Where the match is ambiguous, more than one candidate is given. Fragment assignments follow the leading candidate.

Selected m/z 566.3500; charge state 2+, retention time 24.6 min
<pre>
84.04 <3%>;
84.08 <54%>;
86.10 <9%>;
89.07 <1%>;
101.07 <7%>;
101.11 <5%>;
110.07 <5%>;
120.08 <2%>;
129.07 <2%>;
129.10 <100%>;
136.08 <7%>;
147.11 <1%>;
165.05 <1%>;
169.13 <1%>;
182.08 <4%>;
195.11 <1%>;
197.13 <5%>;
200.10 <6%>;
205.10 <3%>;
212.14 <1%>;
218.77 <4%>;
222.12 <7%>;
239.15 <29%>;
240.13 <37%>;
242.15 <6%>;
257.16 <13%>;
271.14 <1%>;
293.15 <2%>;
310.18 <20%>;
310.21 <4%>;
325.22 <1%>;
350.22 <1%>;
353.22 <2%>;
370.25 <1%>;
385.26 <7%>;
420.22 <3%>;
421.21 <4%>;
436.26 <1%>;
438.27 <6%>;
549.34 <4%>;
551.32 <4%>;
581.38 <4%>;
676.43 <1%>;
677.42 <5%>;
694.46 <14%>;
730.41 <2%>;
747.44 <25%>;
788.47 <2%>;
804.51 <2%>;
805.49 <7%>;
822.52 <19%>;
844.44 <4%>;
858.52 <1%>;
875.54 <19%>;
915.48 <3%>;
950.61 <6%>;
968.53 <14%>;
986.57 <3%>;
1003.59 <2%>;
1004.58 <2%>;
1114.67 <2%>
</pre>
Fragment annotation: y1 +Y 182.08; y2 +K 310.18; y4 +LQ 551.32; y6 +PV 747.44; y7 +K 875.54; y7(2+) 438.27; y8 +Q 1003.59; b2 +KQ 257.16; b3 +K 385.26; b5 +PV 581.38; b6 +L 694.46; b7 +Q 822.52; b8 +K 950.61; y2-NH3 293.15; y3-H2O 420.22; y3-NH3 421.21; y6-NH3 730.41; y7-NH3 858.52; y8-NH3 986.57; b2-H2O 239.15; b2-NH3 240.13; b7-H2O 804.51; b7-NH3 805.49; a1 101.11; internal-PV-CO 169.13; internal-PV 197.13; internal-LQ 242.15; internal-PVL 310.21; internal-KPV 325.22; internal-LQK 370.25; imm. Q-NH3 84.04; imm. K-NH3 84.08; imm. L/I 86.10; imm. Q 101.07; imm. Y 136.08
Call: KQKPVLQKY (almost certain)
Modifications: none | Formula: C53H90N14O13 | Monoisotopic mass: 1130.6812 Da | Explained intensity: 65% | Bond coverage: 7 of 8 | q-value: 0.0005 | Protein match: 2-oxoglutarate dehydrogenase complex component E1 (OGDH, Q02218) | Residues: 532-540 | Taxon: Homo sapiens | Observed mass: 1130.685 Da

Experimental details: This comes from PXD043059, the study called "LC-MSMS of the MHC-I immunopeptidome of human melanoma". Taxon: Homo sapiens. Experimental condition: extract: MHC class I immunoprecipitated peptides. The workflow contained no protease digestion step. Instrument of acquisition: orbitrap.